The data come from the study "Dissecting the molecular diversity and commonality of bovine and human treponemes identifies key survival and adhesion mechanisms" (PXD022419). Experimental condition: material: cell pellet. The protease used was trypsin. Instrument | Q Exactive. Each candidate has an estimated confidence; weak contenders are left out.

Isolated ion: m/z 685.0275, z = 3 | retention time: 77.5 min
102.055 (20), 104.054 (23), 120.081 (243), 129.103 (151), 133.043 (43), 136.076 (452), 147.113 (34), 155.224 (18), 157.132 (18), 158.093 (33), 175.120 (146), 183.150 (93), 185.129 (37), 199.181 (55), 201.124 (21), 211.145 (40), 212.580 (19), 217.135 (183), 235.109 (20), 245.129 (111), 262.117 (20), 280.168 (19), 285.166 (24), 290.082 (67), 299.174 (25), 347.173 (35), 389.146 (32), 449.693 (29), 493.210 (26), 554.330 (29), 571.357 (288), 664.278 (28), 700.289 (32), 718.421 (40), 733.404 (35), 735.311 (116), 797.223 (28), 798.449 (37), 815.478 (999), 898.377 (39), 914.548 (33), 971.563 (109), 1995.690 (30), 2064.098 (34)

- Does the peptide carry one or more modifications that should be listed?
  Yes, it is modified: carbamidomethylation on C1.

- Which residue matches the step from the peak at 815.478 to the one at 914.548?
  With a residue mass of 99.068, valine (V) matches the gap of 99.070.

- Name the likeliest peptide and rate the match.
  * C[+57.0215]EVQFAYAIGVPFPISVR	99%

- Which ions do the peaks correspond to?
  immonium E at 102.055 | immonium F at 120.081 | a1 at 133.043 | immonium Y at 136.076 | int AI-CO at 157.132 | y1-NH3 at 158.093 | y1 at 175.120 | int PI-CO at 183.150 | int AI at 185.129 | int IS at 201.124 | int PI at 211.145 | int PF-CO at 217.135 | int AY at 235.109 | int PF at 245.129 | b2 at 290.082 | int QFA at 347.173 | b3 at 389.146 | y5-NH3 at 554.330 | y5 at 571.357 | b5 at 664.278 | y6 at 718.421 | b6 at 735.311 | y7-NH3 at 798.449 | y7 at 815.478 | b7 at 898.377 | y8 at 914.548 | y9 at 971.563

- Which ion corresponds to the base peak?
  The annotation at m/z 815.478 is y7, which stands for the last 7 residues (PFPISVR), charge 1+.